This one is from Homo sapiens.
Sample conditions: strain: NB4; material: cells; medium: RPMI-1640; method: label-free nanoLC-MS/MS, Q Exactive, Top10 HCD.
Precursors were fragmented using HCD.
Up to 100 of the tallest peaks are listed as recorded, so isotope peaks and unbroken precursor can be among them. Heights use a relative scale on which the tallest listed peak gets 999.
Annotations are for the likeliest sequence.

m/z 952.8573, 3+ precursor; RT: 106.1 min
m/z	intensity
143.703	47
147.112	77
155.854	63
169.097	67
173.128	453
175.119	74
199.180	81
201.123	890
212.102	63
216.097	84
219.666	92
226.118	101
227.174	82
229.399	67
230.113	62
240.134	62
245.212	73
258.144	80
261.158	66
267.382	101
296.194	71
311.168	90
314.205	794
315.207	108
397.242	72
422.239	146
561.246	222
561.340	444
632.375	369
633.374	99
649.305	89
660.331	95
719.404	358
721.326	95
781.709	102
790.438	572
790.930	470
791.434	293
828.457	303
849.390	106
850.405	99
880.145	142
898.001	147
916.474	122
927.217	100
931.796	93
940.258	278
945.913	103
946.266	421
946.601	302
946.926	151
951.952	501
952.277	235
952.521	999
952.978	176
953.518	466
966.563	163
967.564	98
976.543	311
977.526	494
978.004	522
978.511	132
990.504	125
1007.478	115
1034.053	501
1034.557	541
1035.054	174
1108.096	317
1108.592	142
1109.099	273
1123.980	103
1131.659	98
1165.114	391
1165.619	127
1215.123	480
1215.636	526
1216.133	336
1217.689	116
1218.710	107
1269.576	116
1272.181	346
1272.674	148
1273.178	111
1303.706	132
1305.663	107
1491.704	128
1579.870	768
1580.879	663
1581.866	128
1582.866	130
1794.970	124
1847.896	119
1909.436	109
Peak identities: y1 at 147.112; PA internal at 169.097; a2 at 173.128; IL-CO internal at 199.180; b2 at 201.123; TN internal at 216.097; PAG internal at 226.118; IL internal at 227.174; y2-NH3 at 258.144; FL internal at 261.158; b3-H2O at 296.194; b3 at 314.205; b3+i at 315.207; VSPL internal at 397.242; y3 at 422.239; y5 at 632.375; y5+i at 633.374; y6 at 719.404; y15^2 at 790.438; prec^3 at 952.521; y9 at 976.543; y18^2 at 977.526; y19^2 at 1034.053; y19^2+i at 1034.557; y19^2+2i at 1035.054; y22^2 at 1215.123; y11 at 1217.689; y15 at 1579.870; y15+i at 1580.879
Leading candidate: SILLTNFLC(cam)TLPAGHQIGTVSPLFQK at M+1 0.90
Modifications: carbamidomethylation on C9 | Calculated monoisotopic mass: 2854.5415 Da | Intensity explained: 45% | Bonds covered: 12 of 25 | Organism: Homo sapiens | Precursor neutral mass: 2855.550 Da (M+1 peak) | Order not fixed by the main ion series: S1-I2, T5-F7, C9-L11, P12-H15, Q16-I17, G18-V20, P22-L23, F24-Q25